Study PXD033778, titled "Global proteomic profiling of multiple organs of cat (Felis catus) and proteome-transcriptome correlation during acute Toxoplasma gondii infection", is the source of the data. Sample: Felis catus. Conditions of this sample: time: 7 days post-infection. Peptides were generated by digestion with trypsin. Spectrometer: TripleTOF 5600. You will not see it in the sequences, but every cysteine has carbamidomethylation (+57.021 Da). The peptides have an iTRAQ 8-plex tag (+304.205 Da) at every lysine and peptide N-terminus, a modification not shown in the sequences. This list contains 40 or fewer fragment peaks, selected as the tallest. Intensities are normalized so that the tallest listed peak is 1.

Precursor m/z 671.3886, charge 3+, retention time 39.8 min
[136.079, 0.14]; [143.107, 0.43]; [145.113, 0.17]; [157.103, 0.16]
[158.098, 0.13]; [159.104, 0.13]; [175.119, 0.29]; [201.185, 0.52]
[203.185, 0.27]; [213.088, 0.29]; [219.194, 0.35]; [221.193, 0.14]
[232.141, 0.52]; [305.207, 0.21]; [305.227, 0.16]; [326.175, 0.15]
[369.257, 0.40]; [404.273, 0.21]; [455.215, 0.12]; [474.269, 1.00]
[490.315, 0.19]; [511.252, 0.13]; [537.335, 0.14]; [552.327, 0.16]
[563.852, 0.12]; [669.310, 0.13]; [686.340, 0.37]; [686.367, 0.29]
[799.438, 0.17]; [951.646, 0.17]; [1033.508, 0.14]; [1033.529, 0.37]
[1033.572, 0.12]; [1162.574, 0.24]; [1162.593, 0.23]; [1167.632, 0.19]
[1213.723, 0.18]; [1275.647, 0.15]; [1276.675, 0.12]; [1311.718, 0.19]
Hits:
1. KIEFSLPDLEGR (near certain, 99%)
Modifications: only the fixed ones; Monoisotopic mass: 2011.1563 Da; Cleavages seen: 9 of 11; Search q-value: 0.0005; Source protein: 26S proteasome regulatory subunit 7 (PSMC2, A0ABI7XUM1); Protein's organism: Felis catus; Neutral mass: 2011.144 Da; Residues the ladder does not order: P7-D8, L9-E10
Fragment ions:
- 474.269: y4
- 232.141: y2
- 369.257: b1++
- 686.340: y6
- 1033.529: y9
- 213.088: int. PD
- 175.119: y1
- 1162.574: y10
- 490.315: b3++
- 1213.723: b5
- 951.646: a3
- 799.438: y7
- 1275.647: y11
- 669.310: y6-NH3
- 455.215: int. PDLE
- 563.852: b4++